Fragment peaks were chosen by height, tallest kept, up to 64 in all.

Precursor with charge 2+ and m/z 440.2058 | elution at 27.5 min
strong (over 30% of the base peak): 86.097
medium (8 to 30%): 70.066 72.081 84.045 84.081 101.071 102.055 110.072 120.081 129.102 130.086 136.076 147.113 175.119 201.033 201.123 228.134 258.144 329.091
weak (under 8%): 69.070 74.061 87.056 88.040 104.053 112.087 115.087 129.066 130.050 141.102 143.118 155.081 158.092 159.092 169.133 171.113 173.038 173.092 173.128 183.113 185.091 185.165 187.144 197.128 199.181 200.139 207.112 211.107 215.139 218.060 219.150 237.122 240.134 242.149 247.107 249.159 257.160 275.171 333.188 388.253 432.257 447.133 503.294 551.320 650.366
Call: C(+39.99)GQYIQK (prob. 75%)
Neutral mass: 878.397 Da
Peak identities: y1 = 147.113; y2 = 275.171; y3 = 388.253; y4 = 551.320; b2 = 201.033; b3 = 329.091; y1-H2O = 129.102; y1-NH3 = 130.086; y2-H2O = 257.160; y2-NH3 = 258.144; a2 = 173.038; imm Q-NH3 = 84.045; imm K-NH3 = 84.081; imm L/I = 86.097; imm Q = 101.071; imm Y = 136.076

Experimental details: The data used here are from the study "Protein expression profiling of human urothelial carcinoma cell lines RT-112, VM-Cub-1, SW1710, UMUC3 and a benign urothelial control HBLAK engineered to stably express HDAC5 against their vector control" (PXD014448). Derived from Homo sapiens. The protease here was trypsin. Instrument: Q Exactive; fragmentation: HCD.